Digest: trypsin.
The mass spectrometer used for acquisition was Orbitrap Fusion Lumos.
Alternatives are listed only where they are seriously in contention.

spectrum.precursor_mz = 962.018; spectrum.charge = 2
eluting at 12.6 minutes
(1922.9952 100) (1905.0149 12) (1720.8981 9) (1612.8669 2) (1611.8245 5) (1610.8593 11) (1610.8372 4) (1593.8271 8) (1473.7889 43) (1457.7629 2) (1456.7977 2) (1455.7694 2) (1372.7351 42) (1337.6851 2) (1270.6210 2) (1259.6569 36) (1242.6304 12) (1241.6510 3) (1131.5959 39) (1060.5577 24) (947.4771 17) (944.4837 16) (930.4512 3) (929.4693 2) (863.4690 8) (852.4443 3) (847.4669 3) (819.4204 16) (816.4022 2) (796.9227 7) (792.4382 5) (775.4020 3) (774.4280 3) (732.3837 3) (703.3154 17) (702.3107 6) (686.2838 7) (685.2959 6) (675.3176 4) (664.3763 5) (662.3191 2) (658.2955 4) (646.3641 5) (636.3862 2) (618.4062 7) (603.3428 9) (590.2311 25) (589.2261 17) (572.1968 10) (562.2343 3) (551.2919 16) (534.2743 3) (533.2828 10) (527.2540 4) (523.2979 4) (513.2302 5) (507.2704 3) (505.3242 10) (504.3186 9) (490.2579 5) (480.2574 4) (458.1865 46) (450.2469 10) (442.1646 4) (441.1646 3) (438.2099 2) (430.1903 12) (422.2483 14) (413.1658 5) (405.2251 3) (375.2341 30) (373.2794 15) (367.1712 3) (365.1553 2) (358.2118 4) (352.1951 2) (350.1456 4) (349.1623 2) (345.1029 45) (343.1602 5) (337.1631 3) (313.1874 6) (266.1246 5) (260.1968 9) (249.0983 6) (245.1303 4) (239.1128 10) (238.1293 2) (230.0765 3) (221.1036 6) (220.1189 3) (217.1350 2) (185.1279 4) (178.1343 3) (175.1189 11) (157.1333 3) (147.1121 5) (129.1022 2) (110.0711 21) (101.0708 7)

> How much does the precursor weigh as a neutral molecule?
1922.021 Da [(m/z − 1.00728) × 2].

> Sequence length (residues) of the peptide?
The peptide is 17 residues long.

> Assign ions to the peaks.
{"y1 +R": 175.1189, "y3 +SL": 375.2341, "y4 +D": 490.2579, "y5 +L": 603.3428, "y6 +E": 732.3837, "y7 +S": 819.4204, "y8 +Q": 947.4771, "y9 +L": 1060.5577, "y10 +A": 1131.5959, "y11 +Q": 1259.6569, "y12 +L": 1372.7351, "y13 +T": 1473.7889, "y14 +H": 1610.8593, "b2 +LA": 185.1279, "b3 +Q": 313.1874, "b4 +H": 450.2469, "b5 +T": 551.2919, "b6 +L": 664.3763, "b7 +Q": 792.4382, "b8 +A": 863.4690, "y3-NH3": 358.2118, "y8-H2O": 929.4693, "y8-NH3": 930.4512, "y11-H2O": 1241.6510, "y11-NH3": 1242.6304, "y13-H2O": 1455.7694, "y14-NH3": 1593.8271, "y14-H2O^2": 796.9227, "y15-H2O": 1720.8981, "b5-H2O": 533.2828, "b5-NH3": 534.2743, "b6-H2O": 646.3641, "b7-H2O": 774.4280, "b7-NH3": 775.4020, "a2": 157.1333, "a4": 422.2483, "a5": 523.2979, "HT-H2O internal": 221.1036, "QH-CO internal": 238.1293, "HT internal": 239.1128, "QH internal": 266.1246, "AQH internal": 337.1631, "QHT-H2O internal": 349.1623, "HTL internal": 352.1951, "QHT internal": 367.1712, "AQHT internal": 438.2099, "QHTL internal": 480.2574, "immonium Q": 101.0708, "immonium H": 110.0711}

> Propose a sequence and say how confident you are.
* LAQHTLQALQSELDSLR | very high

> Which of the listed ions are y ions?
y1, y3, y4, y5, y6, y7, y8, y9, y10, y11, y12, y13 and y14.

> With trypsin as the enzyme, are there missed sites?
Count: 0.

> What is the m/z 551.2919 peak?
It is b5 at m/z 551.2919: the first 5 residues (LAQHT), charge 1+.

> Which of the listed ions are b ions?
b2, b3, b4, b5, b6, b7 and b8.